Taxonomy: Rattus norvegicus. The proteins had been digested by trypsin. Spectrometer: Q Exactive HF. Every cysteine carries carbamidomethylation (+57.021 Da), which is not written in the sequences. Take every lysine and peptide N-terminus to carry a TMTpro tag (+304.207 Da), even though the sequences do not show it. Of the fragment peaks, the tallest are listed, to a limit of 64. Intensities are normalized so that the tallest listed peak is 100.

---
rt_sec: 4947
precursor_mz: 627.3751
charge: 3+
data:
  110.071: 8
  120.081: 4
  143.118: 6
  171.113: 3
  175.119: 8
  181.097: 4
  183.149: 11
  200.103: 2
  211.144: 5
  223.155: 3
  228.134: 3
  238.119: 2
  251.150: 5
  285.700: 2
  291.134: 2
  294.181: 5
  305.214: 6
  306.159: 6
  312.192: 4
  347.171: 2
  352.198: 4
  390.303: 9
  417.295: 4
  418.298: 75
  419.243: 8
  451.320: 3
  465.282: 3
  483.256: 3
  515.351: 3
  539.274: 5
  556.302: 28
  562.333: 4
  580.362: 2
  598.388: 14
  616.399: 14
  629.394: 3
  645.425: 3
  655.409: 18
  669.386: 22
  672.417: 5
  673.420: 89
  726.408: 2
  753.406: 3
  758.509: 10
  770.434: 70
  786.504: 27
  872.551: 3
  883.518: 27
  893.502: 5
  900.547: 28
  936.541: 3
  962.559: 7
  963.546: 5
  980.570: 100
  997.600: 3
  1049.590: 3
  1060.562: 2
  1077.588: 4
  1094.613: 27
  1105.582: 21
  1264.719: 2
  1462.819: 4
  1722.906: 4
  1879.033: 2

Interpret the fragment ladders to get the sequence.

The neutral mass of the precursor (m/z 627.3751, 3+) is 1879.103 Da.

y ions, from the C-terminus, starting at water plus a proton (19.018):
y1 175.119: +156.101 = R
y2 306.159: +131.040 = M
y3 419.243: +113.084 = L/I
y4 556.302: +137.059 = H
y5 669.386: +113.084 = L/I
y6 770.434: +101.048 = T
y7 883.518: +113.084 = L/I
y8 980.570: +97.052 = P
y9 1094.613: +114.043 = N
y11 1264.719: +170.106 = a gap that may be A + V, or G + L/I (this step gives no order)
y13 1462.819: +198.100 = a gap that may be P + T (this step gives no order)
Going from the last y ion to the whole peptide (MH+): 417.29 = L/I with the terminal +304.21

b series, read from the N-terminus, beginning at a proton (1.007):
b1 418.298: +417.291 = L/I with the terminal +304.21
b2 515.351: +97.053 = P
b3 616.399: +101.048 = T
b4 673.420: +57.021 = G
b5 786.504: +113.084 = L/I
b6 900.547: +114.043 = N
b7 997.600: +97.053 = P

For the matched peptide, LPTGINPLTLHIMR, the calculated mass is 1879.104 Da. The steps do not tell L from I, so the letters chosen there are not shown by the ladders.

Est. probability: 0.99
Assignments: 110.071 [imm. H] | 143.118 [int(GI-CO)] | 171.113 [int(GI)] | 175.119 [y1] | 183.149 [int(PL-CO)] | 211.144 [int(PL)] | 223.155 [int(LH-CO)] | 228.134 [int(IN)] | 251.150 [int(LH)] | 294.181 [int(PLT-H2O)] | 305.214 [intact tag] | 306.159 [y2] | 312.192 [int(PLT)] | 352.198 [int(TLH)] | 390.303 [a1] | 418.298 [b1] | 419.243 [y3] | 465.282 [int(LTLH)] | 483.256 [int(PTGIN)] | 515.351 [b2] | 539.274 [y4-NH3] | 556.302 [y4] | 562.333 [int(PLTLH)] | 598.388 [b3-H2O] | 616.399 [b3] | 645.425 [a4] | 655.409 [b4-H2O] | 669.386 [y5] | 673.420 [b4] | 753.406 [y6-NH3] | 758.509 [a5] | 770.434 [y6] | 786.504 [b5] | 872.551 [a6] | 883.518 [y7] | 900.547 [b6] | 962.559 [y8-H2O] | 963.546 [y8-NH3] | 980.570 [y8] | 997.600 [b7] | 1077.588 [y9-NH3] | 1094.613 [y9] | 1264.719 [y11] | 1462.819 [y13]